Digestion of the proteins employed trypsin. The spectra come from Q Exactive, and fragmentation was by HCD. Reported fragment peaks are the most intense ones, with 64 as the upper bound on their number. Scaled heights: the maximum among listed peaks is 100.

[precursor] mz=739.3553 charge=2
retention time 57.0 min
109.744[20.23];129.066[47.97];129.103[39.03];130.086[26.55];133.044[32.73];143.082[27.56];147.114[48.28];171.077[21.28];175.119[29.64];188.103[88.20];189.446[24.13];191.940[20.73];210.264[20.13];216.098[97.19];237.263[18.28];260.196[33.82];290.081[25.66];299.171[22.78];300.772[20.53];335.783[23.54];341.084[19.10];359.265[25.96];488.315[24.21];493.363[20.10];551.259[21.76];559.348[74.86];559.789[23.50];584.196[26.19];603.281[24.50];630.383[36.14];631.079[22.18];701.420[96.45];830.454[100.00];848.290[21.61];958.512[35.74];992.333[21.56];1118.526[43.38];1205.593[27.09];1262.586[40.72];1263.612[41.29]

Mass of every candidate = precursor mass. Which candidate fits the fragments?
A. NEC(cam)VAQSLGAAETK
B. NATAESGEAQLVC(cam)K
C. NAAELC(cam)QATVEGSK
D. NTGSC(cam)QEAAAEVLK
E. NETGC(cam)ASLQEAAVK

D; NTGSC(cam)QEAAAEVLK.

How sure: 99%
Peak assignments: y1 +K 147.114 | y2 +L 260.196 | y3 +V 359.265 | y4 +E 488.315 | y5 +A 559.348 | y6 +A 630.383 | y7 +A 701.420 | y8 +E 830.454 | y9 +Q 958.512 | y10²⁺ +C(cam) 559.789 | y11 +S 1205.593 | y12 +G 1262.586 | b2 +NT 216.098 | y1-H2O 129.103 | y1-NH3 130.086 | y10-NH3²⁺ 551.259 | a2 188.103 | int AA 143.082 | C(cam) immonium 133.044